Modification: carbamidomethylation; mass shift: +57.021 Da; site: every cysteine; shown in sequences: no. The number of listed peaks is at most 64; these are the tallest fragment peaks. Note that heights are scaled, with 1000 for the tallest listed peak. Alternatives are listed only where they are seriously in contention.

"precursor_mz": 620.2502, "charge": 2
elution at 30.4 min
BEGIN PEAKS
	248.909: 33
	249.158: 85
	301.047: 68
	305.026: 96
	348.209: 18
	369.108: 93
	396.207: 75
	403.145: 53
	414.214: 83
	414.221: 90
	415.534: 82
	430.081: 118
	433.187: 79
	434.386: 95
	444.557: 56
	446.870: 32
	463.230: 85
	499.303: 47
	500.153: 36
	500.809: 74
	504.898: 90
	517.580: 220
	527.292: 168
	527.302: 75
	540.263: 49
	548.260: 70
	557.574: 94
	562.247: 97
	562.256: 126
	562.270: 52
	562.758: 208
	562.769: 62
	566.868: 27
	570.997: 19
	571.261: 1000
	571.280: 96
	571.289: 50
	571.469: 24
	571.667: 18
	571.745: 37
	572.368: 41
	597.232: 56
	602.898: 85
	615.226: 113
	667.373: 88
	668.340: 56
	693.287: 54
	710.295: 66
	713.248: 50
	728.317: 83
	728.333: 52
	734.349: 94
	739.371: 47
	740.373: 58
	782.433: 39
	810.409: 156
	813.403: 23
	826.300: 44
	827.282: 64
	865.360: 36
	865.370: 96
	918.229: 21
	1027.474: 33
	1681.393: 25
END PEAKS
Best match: IYHLPDAES(ph)D (99%)
Modifications: phosphorylation on S9
Calculated mass: 1238.4856 Da
Cleavages seen: 5 of 9
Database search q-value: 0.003
Protein match: Septin-2 (SEPTIN2, Q15019)
Residues: 210-219
Organism: Homo sapiens
Measured neutral mass: 1238.486 Da
Cleavage: one end was not made by the enzyme
Stretches of unproven order: I1-H3, P5-D6, S9-D10
Assigned peaks:
mz,ion
249.158,a2
301.047,y2
396.207,b3-H2O
403.145,y4-H3PO4
414.214,b3
430.081,y3
433.187,y8-H3PO4^2+
463.230,int HLPD
499.303,a4
527.302,b4
571.261,precursor-H3PO4^2+
615.226,y6-H3PO4
728.317,y7-H3PO4
739.371,b6
810.409,b7
826.300,y7
865.370,y8-H3PO4

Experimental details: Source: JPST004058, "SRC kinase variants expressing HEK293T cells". The specimen is from Homo sapiens. The sample: strain: HEK293T; material: cell lysate; extract: TiO2 phosphopeptide enrichment. Protease used: trypsin.